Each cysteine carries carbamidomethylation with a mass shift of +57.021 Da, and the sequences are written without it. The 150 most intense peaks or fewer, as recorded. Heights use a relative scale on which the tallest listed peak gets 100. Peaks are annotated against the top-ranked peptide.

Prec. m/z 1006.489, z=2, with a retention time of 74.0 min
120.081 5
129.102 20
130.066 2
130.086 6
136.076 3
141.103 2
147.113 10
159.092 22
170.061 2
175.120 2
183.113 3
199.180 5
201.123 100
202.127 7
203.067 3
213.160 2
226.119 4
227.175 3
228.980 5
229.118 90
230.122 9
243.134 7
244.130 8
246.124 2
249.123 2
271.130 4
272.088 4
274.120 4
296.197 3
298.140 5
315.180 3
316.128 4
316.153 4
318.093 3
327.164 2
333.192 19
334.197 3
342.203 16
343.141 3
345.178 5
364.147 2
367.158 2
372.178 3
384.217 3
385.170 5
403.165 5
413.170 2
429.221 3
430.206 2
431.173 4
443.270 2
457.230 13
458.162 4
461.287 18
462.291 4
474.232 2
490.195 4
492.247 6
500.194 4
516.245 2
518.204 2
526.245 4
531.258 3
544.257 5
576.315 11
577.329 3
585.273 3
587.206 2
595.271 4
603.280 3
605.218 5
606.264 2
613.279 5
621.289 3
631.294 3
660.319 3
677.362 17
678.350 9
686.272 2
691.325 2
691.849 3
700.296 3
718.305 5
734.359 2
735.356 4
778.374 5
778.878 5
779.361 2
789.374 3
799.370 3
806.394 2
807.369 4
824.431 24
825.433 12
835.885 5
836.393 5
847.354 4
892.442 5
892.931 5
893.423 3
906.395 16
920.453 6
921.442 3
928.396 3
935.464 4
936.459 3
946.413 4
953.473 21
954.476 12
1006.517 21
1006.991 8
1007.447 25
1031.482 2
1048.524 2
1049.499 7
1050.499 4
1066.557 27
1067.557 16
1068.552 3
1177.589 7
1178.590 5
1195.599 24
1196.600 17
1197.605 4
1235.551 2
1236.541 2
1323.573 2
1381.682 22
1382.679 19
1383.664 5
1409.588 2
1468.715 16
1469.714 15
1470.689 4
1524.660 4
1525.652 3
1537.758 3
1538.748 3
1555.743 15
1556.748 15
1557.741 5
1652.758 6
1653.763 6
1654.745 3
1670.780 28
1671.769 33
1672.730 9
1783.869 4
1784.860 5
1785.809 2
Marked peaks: 147.113 [y1], 333.192 [y2], 461.287 [y3], 576.315 [y4], 677.362 [y5], 824.431 [y6], 953.473 [y7], 1066.557 [y8], 1195.599 [y9], 1381.682 [y10], 1468.715 [y11], 1555.743 [y12], 778.374 [y12++], 1670.780 [y13], 835.885 [y13++], 1783.869 [y14], 229.118 [b2], 342.203 [b3], 457.230 [b4], 544.257 [b5], 631.294 [b6], 946.413 [b8], 129.102 [y1-H2O], 130.086 [y1-NH3], 315.180 [y2-H2O], 935.464 [y7-H2O], 1177.589 [y9-H2O], 1652.758 [y13-H2O], 613.279 [b6-H2O], 799.370 [b7-H2O], 201.123 [a2], 199.180 [LI-CO internal], 203.067 [DS internal], 227.175 [LI internal], 243.134 [EL internal], 244.130 [DK internal], 246.124 [SW-CO internal], 249.123 [FT internal], 274.120 [SW internal], 298.140 [IDS-H2O internal], 316.128 [WE internal], 316.153 [IDS internal], 327.164 [TDK-H2O internal], 345.178 [TDK internal], 364.147 [FTD internal], 372.178 [ELE internal], 403.165 [SWE internal], 430.206 [DKW internal], 490.195 [SSWE internal], 492.247 [FTDK internal], 516.245 [SWEL internal], 531.258 [TDKW internal], 120.081 [imm(F)], 159.092 [imm(W)], 202.127 [a2 isotope], 230.122 [b2 isotope], 334.197 [y2 isotope], 462.291 [y3 isotope], 778.878 [y12++ isotope], 825.433 [y6 isotope], 836.393 [y13++ isotope], 954.476 [y7 isotope], 1067.557 [y8 isotope], 1068.552 [y8 2nd isotope], 1178.590 [y9-H2O isotope], 1196.600 [y9 isotope], 1197.605 [y9 2nd isotope], 1382.679 [y10 isotope], 1469.714 [y11 isotope], 1556.748 [y12 isotope], 1557.741 [y12 2nd isotope], 1653.763 [y13-H2O isotope], 1784.860 [y14 isotope]
Assignment: DLIDSSWELEFTDKWK
Chance of being right: 99%
PTMs: none
Elemental formula: C93H134N20O30
Share of listed intensity explained: 71%
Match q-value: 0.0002
Observed mass: 2010.963 Da

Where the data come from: Recorded for this sample: organism: Metallosphaera javensis; material: whole cells; treatment: none (host monoculture). Digestion of the proteins employed trypsin. Peptides were fragmented with HCD and the spectra were recorded on Orbitrap Exploris 480.